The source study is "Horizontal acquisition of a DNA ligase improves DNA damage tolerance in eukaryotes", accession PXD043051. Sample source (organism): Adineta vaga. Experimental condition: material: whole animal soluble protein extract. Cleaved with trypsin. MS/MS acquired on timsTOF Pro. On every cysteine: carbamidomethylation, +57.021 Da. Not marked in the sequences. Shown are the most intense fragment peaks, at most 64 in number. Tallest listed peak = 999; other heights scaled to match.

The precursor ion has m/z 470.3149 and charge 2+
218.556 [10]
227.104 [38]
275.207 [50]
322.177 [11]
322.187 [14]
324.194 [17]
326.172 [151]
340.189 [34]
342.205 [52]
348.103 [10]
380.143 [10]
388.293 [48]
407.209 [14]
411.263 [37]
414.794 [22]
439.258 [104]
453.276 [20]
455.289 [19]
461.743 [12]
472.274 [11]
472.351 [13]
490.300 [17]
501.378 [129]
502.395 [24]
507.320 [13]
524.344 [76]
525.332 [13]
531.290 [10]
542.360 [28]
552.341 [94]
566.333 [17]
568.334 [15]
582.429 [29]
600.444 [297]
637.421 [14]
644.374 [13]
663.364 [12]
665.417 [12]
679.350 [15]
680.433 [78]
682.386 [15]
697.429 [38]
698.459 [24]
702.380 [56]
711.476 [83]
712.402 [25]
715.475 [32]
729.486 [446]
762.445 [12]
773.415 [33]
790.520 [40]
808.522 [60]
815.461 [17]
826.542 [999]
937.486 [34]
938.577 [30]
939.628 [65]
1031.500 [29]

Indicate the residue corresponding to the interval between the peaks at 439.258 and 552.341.
gap=113.083; residue=leucine or isoleucine (L/I); residue mass=113.084

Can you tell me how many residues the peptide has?
It has 8 residues.

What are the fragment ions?
275.21 y2, 388.29 y3, 501.38 y4, 600.44 y5, 729.49 y6, 826.54 y7, 340.19 b3, 439.26 b4, 552.34 b5, 665.42 b6, 711.48 y6-H2O, 808.52 y7-H2O, 322.18 b3-H2O, 411.26 a4, 524.34 a5, 939.63 precursor, 227.10 int(PE), 324.19 int(EVL-H2O), 326.17 int(PEV), 342.21 int(EVL), 455.29 int(EVLL), 680.43 int(PEVLLK)

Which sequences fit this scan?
{"LPEVLLKK": "99%"}

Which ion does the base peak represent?
You are looking at y7 at m/z 826.542, which corresponds to the last 7 residues (PEVLLKK), charge 1+.

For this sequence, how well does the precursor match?
That is an error of -1.3 ppm, since the calculated m/z is 470.3155.

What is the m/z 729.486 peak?
m/z 729.486, ion y6, the last 6 residues (EVLLKK), charge 1+.

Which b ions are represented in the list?
b3, b4, b5 and b6.